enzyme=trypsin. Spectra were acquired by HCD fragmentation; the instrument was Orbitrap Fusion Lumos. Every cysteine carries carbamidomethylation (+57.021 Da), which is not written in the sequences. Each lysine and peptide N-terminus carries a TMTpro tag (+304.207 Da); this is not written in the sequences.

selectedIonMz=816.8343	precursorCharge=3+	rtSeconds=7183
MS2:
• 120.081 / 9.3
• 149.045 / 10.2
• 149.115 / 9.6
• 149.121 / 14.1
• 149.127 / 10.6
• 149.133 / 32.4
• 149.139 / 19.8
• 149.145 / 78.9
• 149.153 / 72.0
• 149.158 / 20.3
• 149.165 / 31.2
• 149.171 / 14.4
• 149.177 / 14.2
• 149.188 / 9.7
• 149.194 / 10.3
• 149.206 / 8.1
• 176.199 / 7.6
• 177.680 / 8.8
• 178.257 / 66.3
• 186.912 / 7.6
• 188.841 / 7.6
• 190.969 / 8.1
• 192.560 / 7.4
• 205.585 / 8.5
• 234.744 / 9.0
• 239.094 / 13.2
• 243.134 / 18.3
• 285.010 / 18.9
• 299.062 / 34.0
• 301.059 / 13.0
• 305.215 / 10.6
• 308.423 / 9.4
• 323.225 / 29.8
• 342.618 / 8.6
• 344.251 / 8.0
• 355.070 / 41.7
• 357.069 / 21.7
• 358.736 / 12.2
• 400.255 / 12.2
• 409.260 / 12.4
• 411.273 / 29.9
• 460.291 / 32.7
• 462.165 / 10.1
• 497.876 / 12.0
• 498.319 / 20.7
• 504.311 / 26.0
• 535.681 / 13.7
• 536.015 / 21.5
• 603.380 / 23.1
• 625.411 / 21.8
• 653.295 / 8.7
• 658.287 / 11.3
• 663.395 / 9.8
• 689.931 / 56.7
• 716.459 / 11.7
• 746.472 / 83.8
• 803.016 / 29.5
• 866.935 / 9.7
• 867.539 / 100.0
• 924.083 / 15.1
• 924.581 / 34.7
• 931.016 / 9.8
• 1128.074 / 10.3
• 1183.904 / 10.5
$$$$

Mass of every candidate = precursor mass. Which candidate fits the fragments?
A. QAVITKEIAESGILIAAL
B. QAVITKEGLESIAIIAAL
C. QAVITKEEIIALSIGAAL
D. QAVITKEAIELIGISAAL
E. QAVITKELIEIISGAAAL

Candidate E. Series b and y, matched ions: 6 for A, 5 for B, 6 for C, 5 for D and 9 for E.

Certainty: 99%
Peak annotations: 504.311 -> b2; 603.380 -> b3; 716.459 -> b4; 625.411 -> b6++; 689.931 -> b7++; 746.472 -> b8++; 803.016 -> b9++; 867.539 -> b10++; 924.083 -> b11++; 305.215 -> intact tag